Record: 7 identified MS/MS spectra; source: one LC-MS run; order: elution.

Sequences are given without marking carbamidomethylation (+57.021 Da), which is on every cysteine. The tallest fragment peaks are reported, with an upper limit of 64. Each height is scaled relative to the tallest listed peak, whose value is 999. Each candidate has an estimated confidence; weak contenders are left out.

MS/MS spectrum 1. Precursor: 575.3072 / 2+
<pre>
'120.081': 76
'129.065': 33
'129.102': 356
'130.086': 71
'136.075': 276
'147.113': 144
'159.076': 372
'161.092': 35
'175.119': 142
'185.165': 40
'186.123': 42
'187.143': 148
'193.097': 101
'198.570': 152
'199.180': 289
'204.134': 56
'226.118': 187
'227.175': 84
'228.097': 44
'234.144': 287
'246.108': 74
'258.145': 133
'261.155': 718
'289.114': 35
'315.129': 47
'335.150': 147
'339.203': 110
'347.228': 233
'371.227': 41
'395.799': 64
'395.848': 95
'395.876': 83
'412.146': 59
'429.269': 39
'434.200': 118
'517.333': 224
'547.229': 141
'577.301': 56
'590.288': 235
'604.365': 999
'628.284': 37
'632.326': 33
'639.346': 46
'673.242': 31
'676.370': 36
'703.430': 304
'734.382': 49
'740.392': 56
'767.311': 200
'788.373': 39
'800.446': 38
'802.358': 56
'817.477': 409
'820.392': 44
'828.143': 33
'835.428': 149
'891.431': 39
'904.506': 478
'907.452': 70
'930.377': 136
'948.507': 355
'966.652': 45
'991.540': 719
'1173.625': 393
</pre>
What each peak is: 147.11 -> y1 | 234.14 -> y2 | 347.23 -> y3 | 517.33 -> y5 | 604.37 -> y6 | 703.43 -> y7 | 817.48 -> y8 | 904.51 -> y9 | 991.54 -> y10 | 159.08 -> b2 | 246.11 -> b3 | 129.10 -> y1-H2O | 130.09 -> y1-NH3 | 800.45 -> y8-NH3 | 228.10 -> b3-H2O | 315.13 -> b4-H2O | 199.18 -> int. IL-CO | 227.18 -> int. IL | 258.15 -> int. SGI | 289.11 -> int. SSN | 371.23 -> int. SGIL
Sequences that fit:
- SASSNVSGILSK, 99%
Theoretical neutral mass: 1148.6037 Da
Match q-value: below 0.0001
Neutral mass: 1148.600 Da

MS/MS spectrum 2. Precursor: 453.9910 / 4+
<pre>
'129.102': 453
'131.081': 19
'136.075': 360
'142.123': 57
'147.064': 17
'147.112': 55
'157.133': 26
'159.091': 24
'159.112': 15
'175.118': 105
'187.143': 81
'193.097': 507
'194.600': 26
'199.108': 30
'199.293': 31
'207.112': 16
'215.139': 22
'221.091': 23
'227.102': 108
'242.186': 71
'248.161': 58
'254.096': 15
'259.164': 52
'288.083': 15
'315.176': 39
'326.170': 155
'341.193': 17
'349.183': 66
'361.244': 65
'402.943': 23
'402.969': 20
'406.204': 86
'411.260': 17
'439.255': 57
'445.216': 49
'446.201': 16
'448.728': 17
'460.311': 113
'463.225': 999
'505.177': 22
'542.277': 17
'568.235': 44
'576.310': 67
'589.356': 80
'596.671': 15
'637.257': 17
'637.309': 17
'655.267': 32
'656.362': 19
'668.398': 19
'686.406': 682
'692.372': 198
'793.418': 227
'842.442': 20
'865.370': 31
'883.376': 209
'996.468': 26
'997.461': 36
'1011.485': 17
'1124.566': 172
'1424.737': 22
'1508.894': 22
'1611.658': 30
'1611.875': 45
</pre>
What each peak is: 175.12 -> y1 | 349.18 -> y3 | 406.20 -> y4 | 463.23 -> y5 | 576.31 -> y6 | 242.19 -> b2 | 448.73 -> b8++ | 1124.57 -> b10 | 194.60 -> y4-H2O++ | 445.22 -> y5-H2O | 446.20 -> y5-NH3
Sequences that fit:
- LKSEDVHSVELIGGSSR, 99%
Theoretical neutral mass: 1811.9377 Da
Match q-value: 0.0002
Neutral mass: 1811.935 Da
Apparently also in the isolation window: GYPEVLTK, 2+, precursor 453.75. Ions: 147.11 -> y1 | 221.09 -> b2 | 248.16 -> y2 | 361.24 -> y3 | 460.31 -> y4 | 589.36 -> y5 | 686.41 -> y6

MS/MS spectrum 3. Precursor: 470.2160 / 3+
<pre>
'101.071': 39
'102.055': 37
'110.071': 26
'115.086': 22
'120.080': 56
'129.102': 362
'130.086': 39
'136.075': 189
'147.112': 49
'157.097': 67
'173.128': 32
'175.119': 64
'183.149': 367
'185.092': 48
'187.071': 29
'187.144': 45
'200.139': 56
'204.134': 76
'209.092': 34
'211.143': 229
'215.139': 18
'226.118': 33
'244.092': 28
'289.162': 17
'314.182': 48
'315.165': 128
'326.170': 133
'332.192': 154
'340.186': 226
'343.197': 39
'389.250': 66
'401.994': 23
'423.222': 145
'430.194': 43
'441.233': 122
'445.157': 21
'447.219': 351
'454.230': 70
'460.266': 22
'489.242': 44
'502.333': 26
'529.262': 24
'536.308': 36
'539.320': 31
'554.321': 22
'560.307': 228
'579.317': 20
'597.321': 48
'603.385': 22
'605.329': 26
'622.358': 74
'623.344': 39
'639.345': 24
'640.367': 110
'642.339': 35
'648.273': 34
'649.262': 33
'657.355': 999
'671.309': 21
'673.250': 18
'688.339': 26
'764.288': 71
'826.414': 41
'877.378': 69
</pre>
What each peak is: 175.12 -> y1 | 489.24 -> y4 | 688.34 -> y6 | 187.07 -> b2 | 445.16 -> b4 | 671.31 -> y6-NH3 | 101.07 -> Q immonium | 102.06 -> E immonium | 136.08 -> Y immonium
Sequences that fit:
- DAEELYQAGEQR, 90%
Theoretical neutral mass: 1407.6266 Da
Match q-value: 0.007
Neutral mass: 1407.626 Da
Apparently also in the isolation window: AKPLETLPIDQGK, 3+, precursor 470.60. Ions: 147.11 -> y1 | 200.14 -> b2 | 204.13 -> y2 | 332.19 -> y3 | 447.22 -> y4 | 539.32 -> b5 | 560.31 -> y5 | 640.37 -> b6 | 657.36 -> y6

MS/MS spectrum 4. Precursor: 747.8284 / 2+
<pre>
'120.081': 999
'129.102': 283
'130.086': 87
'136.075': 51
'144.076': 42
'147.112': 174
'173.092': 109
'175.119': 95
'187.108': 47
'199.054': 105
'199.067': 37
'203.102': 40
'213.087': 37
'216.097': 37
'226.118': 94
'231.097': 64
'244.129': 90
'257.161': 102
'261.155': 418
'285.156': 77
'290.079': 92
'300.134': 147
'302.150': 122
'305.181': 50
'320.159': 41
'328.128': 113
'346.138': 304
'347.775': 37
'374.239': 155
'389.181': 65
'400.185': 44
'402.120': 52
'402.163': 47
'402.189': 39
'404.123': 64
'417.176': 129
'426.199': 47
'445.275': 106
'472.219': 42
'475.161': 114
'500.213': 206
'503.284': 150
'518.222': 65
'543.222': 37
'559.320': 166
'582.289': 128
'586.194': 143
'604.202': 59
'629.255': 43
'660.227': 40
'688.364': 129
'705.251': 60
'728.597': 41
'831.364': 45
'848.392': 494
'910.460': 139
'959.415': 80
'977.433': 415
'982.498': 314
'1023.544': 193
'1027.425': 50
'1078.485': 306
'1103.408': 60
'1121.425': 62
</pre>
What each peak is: 147.11 -> y1 | 261.16 -> y2 | 374.24 -> y3 | 445.28 -> y4 | 559.32 -> y5 | 688.36 -> y6 | 848.39 -> y7 | 977.43 -> y8 | 1078.49 -> y9 | 346.14 -> b3 | 417.18 -> b4 | 518.22 -> b5 | 1121.43 -> b10 | 129.10 -> y1-H2O | 130.09 -> y1-NH3 | 244.13 -> y2-NH3 | 831.36 -> y7-NH3 | 959.42 -> y8-H2O | 328.13 -> b3-H2O | 500.21 -> b5-H2O | 629.26 -> b6-H2O | 1103.41 -> b10-H2O | 389.18 -> a4 | 173.09 -> int. AT | 203.10 -> int. TE-CO | 213.09 -> int. TE-H2O | 231.10 -> int. TE | 290.08 -> int. EC | 302.15 -> int. FAT-H2O | 320.16 -> int. FAT | 404.12 -> int. CEN | 475.16 -> int. CENA | 120.08 -> F immonium
Sequences that fit:
- [Gln->pyro-Glu]-QSFATECENAINK, 99%
Theoretical neutral mass: 1493.6457 Da
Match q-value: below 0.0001
Neutral mass: 1493.642 Da

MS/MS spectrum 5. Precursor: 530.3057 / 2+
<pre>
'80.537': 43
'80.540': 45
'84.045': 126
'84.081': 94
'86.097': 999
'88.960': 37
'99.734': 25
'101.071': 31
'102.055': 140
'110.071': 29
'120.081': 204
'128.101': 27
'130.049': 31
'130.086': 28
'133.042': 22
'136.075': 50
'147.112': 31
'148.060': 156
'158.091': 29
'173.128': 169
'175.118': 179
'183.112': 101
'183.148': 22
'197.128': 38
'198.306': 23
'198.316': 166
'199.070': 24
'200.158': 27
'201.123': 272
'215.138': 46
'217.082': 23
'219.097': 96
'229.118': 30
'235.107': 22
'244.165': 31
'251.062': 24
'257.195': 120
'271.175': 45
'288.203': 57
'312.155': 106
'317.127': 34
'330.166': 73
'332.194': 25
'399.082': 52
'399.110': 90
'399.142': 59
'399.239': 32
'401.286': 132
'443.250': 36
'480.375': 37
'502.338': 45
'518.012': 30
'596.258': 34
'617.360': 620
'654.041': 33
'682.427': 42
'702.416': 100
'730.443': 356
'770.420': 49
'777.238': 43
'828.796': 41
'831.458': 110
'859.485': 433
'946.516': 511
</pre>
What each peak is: 175.12 -> y1 | 288.20 -> y2 | 401.29 -> y3 | 617.36 -> y5 | 730.44 -> y6 | 859.49 -> y7 | 946.52 -> y8 | 201.12 -> b2 | 330.17 -> b3 | 443.25 -> b4 | 158.09 -> y1-NH3 | 271.18 -> y2-NH3 | 183.11 -> b2-H2O | 312.16 -> b3-H2O | 173.13 -> a2 | 199.07 -> int. SE-H2O | 217.08 -> int. SE | 84.05 -> E-H2O immonium | 86.10 -> L/I immonium | 102.06 -> E immonium
Sequences that fit:
- LSELSEILR, 99%
Theoretical neutral mass: 1058.5972 Da
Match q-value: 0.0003
Neutral mass: 1058.597 Da

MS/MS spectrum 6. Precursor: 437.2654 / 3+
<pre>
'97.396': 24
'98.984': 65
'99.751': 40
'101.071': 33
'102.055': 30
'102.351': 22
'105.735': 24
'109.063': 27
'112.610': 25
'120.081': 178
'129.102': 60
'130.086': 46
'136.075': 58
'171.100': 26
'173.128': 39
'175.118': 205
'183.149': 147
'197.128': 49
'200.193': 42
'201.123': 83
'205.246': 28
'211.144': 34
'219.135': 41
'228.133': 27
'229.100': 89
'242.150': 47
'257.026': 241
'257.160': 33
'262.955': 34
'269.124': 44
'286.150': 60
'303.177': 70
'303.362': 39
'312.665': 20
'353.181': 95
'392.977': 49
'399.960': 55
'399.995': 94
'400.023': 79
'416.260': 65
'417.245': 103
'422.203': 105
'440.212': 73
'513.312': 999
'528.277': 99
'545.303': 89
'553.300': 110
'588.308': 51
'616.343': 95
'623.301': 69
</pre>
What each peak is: 175.12 -> y1 | 303.18 -> y2 | 416.26 -> y3 | 513.31 -> y4 | 257.16 -> y4++ | 286.15 -> y2-NH3 | 353.18 -> b3-H2O | 440.21 -> b4-H2O | 553.30 -> b5-H2O | 102.06 -> a1 | 173.13 -> int. SL-CO | 183.15 -> int. IP-CO | 201.12 -> int. SL | 211.14 -> int. IP | 242.15 -> int. IQ | 101.07 -> Q immonium
Sequences that fit:
- EIQSLIIPIQR, 90%
Theoretical neutral mass: 1308.7765 Da
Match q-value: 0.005
Neutral mass: 1308.774 Da

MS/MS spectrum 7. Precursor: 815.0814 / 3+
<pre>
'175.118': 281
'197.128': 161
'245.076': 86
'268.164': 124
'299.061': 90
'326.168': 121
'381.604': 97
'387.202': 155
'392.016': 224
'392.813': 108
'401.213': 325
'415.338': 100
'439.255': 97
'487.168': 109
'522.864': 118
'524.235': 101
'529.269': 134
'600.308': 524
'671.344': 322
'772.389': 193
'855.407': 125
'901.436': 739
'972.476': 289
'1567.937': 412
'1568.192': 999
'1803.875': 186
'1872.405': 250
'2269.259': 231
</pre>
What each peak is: 175.12 -> y1 | 401.21 -> y3 | 529.27 -> y4 | 600.31 -> y5 | 671.34 -> y6 | 772.39 -> y7 | 901.44 -> y8 | 972.48 -> y9 | 268.16 -> b3-H2O | 197.13 -> int. PV | 326.17 -> int. PVE | 439.26 -> int. PVEL
Sequences that fit:
- VSVFAPVELESEALAETAAQPER, 90%
Theoretical neutral mass: 2442.2278 Da
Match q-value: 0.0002
Neutral mass: 2442.222 Da

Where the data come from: Organism: Schistosoma mansoni. Recorded for this sample: material: esophageal fragment of adult worm; time: adult, 45 days after mouse infection. Proteins were proteolysed with trypsin. Acquired on Q Exactive HF.